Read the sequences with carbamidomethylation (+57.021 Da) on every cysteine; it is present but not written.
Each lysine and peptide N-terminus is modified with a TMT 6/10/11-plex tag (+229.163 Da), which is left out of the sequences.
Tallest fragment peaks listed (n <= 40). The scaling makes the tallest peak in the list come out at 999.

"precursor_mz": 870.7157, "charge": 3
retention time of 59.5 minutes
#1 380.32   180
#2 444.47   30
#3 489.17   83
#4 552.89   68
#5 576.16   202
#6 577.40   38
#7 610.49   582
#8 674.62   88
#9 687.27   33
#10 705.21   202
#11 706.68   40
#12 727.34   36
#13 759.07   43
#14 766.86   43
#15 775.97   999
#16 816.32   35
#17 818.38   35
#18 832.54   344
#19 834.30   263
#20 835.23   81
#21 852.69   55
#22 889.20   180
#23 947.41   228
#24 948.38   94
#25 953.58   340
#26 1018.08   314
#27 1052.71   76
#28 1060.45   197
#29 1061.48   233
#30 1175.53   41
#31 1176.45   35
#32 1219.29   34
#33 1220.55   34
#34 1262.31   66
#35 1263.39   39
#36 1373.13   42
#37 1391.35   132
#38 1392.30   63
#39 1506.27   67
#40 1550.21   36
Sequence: EREDESEDESDILEESPCGR [firm]
Precursor mass error: +0.6 ppm
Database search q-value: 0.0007
Observed mass: 2609.125 Da
Order taken from the database: E1-D4, E5-S6, P17-R20
Marked peaks:
489.17 y4
576.16 y5
705.21 y6
834.30 y7
1060.45 y9
1175.53 y10
1391.35 y12
818.38 y14(2+)
380.32 b4(2+)
552.89 b7(2+)
610.49 b8(2+)
674.62 b9(2+)
775.97 b11(2+)
832.54 b12(2+)
889.20 b13(2+)
953.58 b14(2+)
1018.08 b15(2+)
1061.48 b16(2+)
816.32 y7-18
852.69 y15-18(2+)
766.86 b11-18(2+)
947.41 y8 or a6
835.23 y7 M+1
1176.45 y10 M+1
1392.30 y12 M+1

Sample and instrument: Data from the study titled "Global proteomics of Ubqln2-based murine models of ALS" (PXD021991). The study's record names Homo sapiens and Mus musculus. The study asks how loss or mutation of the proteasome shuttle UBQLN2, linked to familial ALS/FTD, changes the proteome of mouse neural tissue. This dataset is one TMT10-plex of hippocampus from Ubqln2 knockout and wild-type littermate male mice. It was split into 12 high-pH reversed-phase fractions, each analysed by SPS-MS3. Sample conditions: material: hippocampus; tmt channels: Ubqln2 knockout and wild type littermates mixed; method: TMT10-plex SPS-MS3, Orbitrap Fusion; fraction: 3. Cleaved with trypsin. Ions fragmented via CID. Fragment tolerance: 0.5 m/z.